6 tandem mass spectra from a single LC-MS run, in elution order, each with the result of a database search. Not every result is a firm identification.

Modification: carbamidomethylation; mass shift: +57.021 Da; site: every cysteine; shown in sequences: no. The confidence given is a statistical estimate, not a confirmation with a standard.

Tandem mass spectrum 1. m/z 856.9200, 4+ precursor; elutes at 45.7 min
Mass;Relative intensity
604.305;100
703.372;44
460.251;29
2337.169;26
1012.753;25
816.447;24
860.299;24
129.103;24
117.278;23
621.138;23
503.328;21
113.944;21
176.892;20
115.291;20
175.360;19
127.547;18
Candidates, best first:
1. ERIYLEENPEKSETIQDTDTQSLVGSPSTR with an M+2 precursor (about even)
2. ERIYLEEN[Deamidated]PEKSETIQDTDTQSLVGSPSTR with an M+1 precursor (less likely)
Ions assigned for the leading candidate: 460.251 = y4; 604.305 = y6 +GS; 703.372 = y7 +V; 816.447 = y8 +L

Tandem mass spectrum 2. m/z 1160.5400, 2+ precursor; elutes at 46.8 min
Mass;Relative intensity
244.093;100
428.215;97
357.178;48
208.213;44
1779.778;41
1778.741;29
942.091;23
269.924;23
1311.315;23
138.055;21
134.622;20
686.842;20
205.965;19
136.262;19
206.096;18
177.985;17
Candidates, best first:
1. DQIAIPEDTPEN[Deamidated]TETASVCTK (about even)
2. DQIAIPEDTPENTETASVCTK with an M+1 precursor (less likely)
Ions assigned for the leading candidate: 1779.778 = y16; 244.093 = b2 +DQ; 357.178 = b3 +I; 428.215 = b4 +A

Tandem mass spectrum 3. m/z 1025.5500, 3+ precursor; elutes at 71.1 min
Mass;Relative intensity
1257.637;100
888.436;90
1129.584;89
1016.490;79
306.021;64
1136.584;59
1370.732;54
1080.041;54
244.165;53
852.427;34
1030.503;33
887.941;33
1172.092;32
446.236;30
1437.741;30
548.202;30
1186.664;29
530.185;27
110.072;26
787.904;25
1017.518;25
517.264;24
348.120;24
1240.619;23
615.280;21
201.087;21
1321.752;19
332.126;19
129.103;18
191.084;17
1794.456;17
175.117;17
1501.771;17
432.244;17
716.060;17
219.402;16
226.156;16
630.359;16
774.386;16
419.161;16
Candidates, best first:
1. DLPVALREGANPGFHEAIGDVLALSVSTPK with an M+1 precursor (highly likely)
Ions assigned: 244.165 = y2 +PK; 432.244 = y4 +ST; 1186.664 = y12; 1136.584 = b11; 1437.741 = b14 +PGF; 787.904 = b15 2+ +H; 852.427 = b16 2+ +E; 887.941 = b17 2+ +A; 1030.503 = b20 2+ +IGD; 1080.041 = b21 2+ +V; 1172.092 = b23 2+ +LA; 129.103 = y1-H2O; 226.156 = y2-H2O; 1017.518 = y20-H2O 2+; 110.072 = imm(H); 888.436 = b17 2+ iso1

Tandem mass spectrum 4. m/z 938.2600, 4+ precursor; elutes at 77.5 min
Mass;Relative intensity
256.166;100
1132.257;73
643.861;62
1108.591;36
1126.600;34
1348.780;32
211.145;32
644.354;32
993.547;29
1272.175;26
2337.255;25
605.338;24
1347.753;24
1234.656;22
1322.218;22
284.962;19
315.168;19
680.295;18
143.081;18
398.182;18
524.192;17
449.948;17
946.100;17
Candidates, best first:
1. AALVPAAAGFHTVVIDCAPLLFLDAAGVSTLQDLRR with an M+1 precursor (about even)
Ions assigned: 643.861 = y12 2+; 1108.591 = y20 2+; 1272.175 = y23 2+ +VID; 1132.257 = y32 3+; 143.081 = b2 +AA; 256.166 = b3 +L; 644.354 = b14-H2O 2+; 211.145 = int(PL)

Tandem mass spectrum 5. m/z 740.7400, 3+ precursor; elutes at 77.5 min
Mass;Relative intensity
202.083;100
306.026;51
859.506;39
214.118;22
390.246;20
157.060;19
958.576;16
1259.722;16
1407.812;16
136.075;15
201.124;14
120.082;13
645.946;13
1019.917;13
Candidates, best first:
1. SNVNVDLAFSTLVQLIDKSR with an M+1 precursor (more likely than not)
2. SNVN[Deamidated]VDLAFSTLVQLIDKSR (less likely)
Ions assigned for the leading candidate: 390.246 = y3 +KSR; 859.506 = y7; 958.576 = y8 +V; 1259.722 = y11 +STL; 202.083 = b2 +SN; 214.118 = int(NV); 120.082 = imm(F)

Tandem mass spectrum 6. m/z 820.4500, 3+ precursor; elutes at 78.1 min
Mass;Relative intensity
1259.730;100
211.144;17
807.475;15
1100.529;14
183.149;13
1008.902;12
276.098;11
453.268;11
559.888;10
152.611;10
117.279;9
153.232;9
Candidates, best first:
1. LTHISATASM[Oxidation]AVPLLEFLSTLAR with an M+1 precursor (about even)
Ions assigned: 807.475 = y7; 1259.730 = y11; 1100.529 = b11; 183.149 = int(PL-CO); 211.144 = int(PL); 453.268 = int(PLLE)

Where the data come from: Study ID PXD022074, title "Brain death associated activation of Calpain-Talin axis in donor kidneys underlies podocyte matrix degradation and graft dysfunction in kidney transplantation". The sample analysed here came from Homo sapiens. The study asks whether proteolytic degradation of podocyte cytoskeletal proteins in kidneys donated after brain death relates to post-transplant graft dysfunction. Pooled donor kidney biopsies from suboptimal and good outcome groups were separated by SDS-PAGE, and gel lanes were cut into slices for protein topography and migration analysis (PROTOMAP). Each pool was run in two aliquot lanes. Proteins were proteolysed with trypsin. MS instrument: Q Exactive HF.